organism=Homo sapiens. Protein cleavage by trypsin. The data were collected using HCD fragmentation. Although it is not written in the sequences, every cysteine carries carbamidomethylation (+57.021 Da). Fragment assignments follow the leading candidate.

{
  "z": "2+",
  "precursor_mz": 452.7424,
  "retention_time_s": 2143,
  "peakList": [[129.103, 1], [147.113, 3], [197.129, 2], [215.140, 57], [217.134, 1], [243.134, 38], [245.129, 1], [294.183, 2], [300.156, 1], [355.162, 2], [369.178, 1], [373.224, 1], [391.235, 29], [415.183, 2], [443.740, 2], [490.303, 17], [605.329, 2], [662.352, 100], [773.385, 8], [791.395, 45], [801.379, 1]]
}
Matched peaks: 147.113 (y1); 294.183 (y2); 391.235 (y3); 490.303 (y4); 605.329 (y5); 662.352 (y6); 791.395 (y7); 243.134 (b2); 300.156 (b3); 415.183 (b4); 129.103 (y1-18); 373.224 (y3-18); 773.385 (y7-18); 215.140 (a2); 443.740 (precursor-18^2); 197.129 (int(VP)); 217.134 (int(PF-28)); 245.129 (int(PF)); 369.178 (int(GDVP))
Candidate sequences:
  LEGDVPFK | 99%
Chemical formula: C42H65N9O13
Calculated mass: 903.4702 Da
Mass error: +0.1 ppm
Protein match: Protocadherin gamma-B4 (PCDHGB4, Q9UN71)
Observed mass: 903.470 Da